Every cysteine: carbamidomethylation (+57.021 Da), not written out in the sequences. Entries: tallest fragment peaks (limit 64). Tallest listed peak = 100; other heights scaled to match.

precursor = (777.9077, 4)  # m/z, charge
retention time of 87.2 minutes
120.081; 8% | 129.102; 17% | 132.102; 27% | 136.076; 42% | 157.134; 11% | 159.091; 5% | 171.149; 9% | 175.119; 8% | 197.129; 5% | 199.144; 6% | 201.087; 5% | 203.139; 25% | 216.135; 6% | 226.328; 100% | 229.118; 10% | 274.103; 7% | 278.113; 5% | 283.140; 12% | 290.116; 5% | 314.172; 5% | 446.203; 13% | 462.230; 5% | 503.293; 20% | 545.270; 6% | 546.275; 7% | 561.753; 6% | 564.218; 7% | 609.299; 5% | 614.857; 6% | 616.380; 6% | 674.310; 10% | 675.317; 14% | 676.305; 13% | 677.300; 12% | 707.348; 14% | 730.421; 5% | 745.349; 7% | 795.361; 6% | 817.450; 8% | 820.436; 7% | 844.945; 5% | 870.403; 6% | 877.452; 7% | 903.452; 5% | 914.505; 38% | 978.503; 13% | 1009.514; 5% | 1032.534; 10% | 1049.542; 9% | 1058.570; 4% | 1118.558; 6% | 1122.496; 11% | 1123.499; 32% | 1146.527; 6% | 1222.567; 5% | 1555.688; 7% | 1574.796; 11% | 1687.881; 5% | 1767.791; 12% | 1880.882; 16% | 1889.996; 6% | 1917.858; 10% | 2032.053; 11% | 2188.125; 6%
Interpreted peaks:
y9	1032.53
y14	1574.80
y15 +I	1687.88
y18 +IAC	2032.05
y20 +GV	2188.13
b10	978.50
y1-H2O	129.10
b9-H2O	903.45
First choice: VNHALSEGLGVIACIGEKLDEREAGITEK
Probability correct: 60%
Runners-up: other [40%]
Measured neutral mass: 3107.602 Da

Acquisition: Species of origin: Rattus norvegicus. The sample: strain: Brown Norway; material: visual cortex; treatment: orchiectomy. Digestion enzyme: trypsin. Spectra from Orbitrap Exploris 480.